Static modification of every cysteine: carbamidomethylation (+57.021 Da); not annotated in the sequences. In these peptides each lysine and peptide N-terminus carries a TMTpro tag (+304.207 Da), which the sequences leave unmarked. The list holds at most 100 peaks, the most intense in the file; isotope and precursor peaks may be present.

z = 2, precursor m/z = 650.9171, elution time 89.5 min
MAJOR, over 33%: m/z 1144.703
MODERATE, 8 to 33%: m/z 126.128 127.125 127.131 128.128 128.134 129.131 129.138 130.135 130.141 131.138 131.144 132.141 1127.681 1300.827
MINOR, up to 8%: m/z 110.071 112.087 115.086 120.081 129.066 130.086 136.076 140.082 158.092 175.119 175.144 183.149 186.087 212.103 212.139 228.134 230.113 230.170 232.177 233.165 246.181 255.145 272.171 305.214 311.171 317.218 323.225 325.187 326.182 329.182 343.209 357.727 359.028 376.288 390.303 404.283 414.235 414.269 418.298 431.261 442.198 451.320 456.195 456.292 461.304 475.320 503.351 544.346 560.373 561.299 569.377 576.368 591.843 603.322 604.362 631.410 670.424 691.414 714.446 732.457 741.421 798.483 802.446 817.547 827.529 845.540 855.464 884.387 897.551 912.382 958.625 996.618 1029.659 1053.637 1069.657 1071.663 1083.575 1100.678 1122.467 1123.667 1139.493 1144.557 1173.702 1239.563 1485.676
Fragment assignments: {"112.09": "imm R-NH3", "126.13": "tag reporter", "127.13": "tag reporter", "127.13": "tag reporter", "128.13": "tag reporter", "128.13": "tag reporter", "129.13": "tag reporter", "129.14": "tag reporter", "130.14": "tag reporter", "130.14": "tag reporter", "131.14": "tag reporter", "131.14": "tag reporter", "132.14": "tag reporter", "158.09": "y1-NH3+", "175.12": "y1+", "255.15": "y2-NH3+", "272.17": "y2+", "305.21": "intact tag", "311.17": "internal VQT-H2O", "326.18": "y3-NH3+", "329.18": "internal VQT", "343.21": "y3+", "376.29": "a1+", "404.28": "b1+", "456.29": "y4+", "503.35": "b2+", "569.38": "y5+", "631.41": "b3+", "670.42": "y6+", "714.45": "b4-H2O+", "732.46": "b4+", "798.48": "y7+", "817.55": "a5+", "827.53": "b5-H2O+", "845.54": "b5+", "897.55": "y8+", "958.63": "b6+", "1029.66": "b7+", "1300.83": "precursor+"}
Peptide: VVQTLLAPR
Estimated probability: 0.99
Not ruled out: -
Elemental formula: C53[13C]7H106N14[15N]2O15 | Theoretical neutral mass: 1299.8199 Da | Matched intensity: 55% | Protein: Lipase maturation factor 2 (Lmf2, Q8C3X8) | Protein positions: 650-658 | Taxon: Mus musculus

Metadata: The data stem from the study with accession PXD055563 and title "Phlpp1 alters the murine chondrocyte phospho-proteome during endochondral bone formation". The sample comes from Mus musculus. The sample: material: chondrocytes; extract: total protein (unenriched); fraction: 08. enzyme=trypsin. The spectra were recorded on Orbitrap Fusion Lumos.